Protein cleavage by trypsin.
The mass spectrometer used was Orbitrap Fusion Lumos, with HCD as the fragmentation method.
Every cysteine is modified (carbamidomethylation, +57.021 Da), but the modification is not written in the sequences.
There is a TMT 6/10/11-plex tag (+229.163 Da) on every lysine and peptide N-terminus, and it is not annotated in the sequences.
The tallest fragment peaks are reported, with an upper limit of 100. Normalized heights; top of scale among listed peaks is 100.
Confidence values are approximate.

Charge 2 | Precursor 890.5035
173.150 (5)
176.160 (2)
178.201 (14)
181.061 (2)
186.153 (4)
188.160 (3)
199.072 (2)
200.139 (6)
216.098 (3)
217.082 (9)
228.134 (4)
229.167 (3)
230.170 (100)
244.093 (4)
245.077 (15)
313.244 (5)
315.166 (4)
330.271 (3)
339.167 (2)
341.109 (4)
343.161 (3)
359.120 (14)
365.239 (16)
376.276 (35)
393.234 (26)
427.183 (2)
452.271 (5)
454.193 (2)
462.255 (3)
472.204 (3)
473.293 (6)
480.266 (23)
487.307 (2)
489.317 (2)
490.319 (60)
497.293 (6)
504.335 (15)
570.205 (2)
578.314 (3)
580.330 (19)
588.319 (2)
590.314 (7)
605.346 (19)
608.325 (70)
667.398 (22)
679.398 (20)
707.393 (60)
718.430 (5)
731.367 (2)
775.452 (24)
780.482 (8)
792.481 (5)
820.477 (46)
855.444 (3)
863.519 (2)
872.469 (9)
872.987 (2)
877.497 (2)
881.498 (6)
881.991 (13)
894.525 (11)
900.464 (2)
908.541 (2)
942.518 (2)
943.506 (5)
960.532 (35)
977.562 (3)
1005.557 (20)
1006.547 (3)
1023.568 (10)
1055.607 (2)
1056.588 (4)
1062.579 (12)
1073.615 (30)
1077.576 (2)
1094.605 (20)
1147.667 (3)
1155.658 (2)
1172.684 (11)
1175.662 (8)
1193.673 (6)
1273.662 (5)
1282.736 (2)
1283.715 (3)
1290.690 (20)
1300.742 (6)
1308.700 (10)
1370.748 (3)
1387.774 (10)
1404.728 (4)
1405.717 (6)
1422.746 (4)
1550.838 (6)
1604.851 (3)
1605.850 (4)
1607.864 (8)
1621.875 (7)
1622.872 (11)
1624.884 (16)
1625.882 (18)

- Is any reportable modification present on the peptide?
  No, nothing to report.

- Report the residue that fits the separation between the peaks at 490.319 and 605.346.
  A difference of 115.027 is observed; it matches aspartate (D), residue mass 115.027.

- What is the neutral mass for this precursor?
  Taking the proton mass 1.00728 off the m/z and then multiplying by 2 gives 1778.992 Da.

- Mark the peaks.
  376.276 y1 | 490.319 y2 | 605.346 y3 | 718.430 y4 | 775.452 y5 | 960.532 y7 | 1073.615 y8 | 1172.684 y9 | 1300.742 y10 | 1387.774 y11 | 393.234 b1 | 480.266 b2 | 608.325 b3 | 707.393 b4 | 820.477 b5 | 1005.557 b7 | 1062.579 b8 | 1175.662 b9 | 1290.690 b10 | 1404.728 b11 | 473.293 y2-17 | 588.319 y3-17 | 872.469 y6-17 | 942.518 y7-18 | 943.506 y7-17 | 1055.607 y8-18 | 1056.588 y8-17 | 1155.658 y9-17 | 1282.736 y10-18 | 1283.715 y10-17 | 1370.748 y11-17 | 462.255 b2-18 | 590.314 b3-18 | 1273.662 b10-17 | 365.239 a1 | 452.271 a2 | 580.330 a3 | 679.398 a4 | 792.481 a5 | 977.562 a7 | 1147.667 a9 | 881.498 p-18^2 | 881.991 p-17^2 | 200.139 int QV-28 | 216.098 int SQ | 228.134 int QV | 315.166 int SQV | 343.161 int LDN | 230.170 intact tag

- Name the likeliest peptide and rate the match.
  YSQVLANGLDNK
How sure: 99%

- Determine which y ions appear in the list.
  y1, y2, y3, y4, y5, y7, y8, y9, y10 and y11.